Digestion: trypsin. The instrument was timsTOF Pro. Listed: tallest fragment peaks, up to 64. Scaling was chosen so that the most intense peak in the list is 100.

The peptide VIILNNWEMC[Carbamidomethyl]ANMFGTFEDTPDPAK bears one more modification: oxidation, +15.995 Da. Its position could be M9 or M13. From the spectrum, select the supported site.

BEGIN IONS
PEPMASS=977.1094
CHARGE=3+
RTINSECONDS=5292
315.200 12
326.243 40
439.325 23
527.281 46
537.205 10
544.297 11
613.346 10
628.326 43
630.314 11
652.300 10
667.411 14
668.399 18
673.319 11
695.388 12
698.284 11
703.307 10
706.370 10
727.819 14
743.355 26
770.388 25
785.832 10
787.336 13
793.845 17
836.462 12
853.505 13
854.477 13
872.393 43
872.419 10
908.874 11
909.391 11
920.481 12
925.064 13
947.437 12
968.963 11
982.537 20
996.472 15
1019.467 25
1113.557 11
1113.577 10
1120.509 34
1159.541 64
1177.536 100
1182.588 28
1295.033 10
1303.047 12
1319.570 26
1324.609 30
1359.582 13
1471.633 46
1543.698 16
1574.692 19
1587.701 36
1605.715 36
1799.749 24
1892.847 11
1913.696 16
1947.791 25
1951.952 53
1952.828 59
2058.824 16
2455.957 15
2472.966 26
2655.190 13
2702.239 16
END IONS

The modification is on M13: VIILNNWEMC[Carbamidomethyl]ANM[Oxidation]FGTFEDTPDPAK. It is M13, and not M9, that fits y16²⁺ at 908.874, b9 at 1113.577 and y13 at 1471.633.

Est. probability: 99%
Assignments: y3 = 315.20 | b3 = 326.24 | b4 = 439.33 | y5 = 527.28 | y6 = 628.33 | b6 = 667.41 | y13-NH3²⁺ = 727.82 | y7 = 743.36 | b7-NH3 = 836.46 | y8 = 872.39 | y16²⁺ = 908.87 | b8 = 982.54 | y9 = 1019.47 | b9 = 1113.58 | y10 = 1120.51 | y11-H2O = 1159.54 | y11 = 1177.54 | y12 = 1324.61 | y13 = 1471.63 | b13-H2O = 1587.70 | b13 = 1605.72 | b16-H2O = 1892.85 | y17 = 1947.79 | y18-H2O = 2058.82 | y21-H2O = 2472.97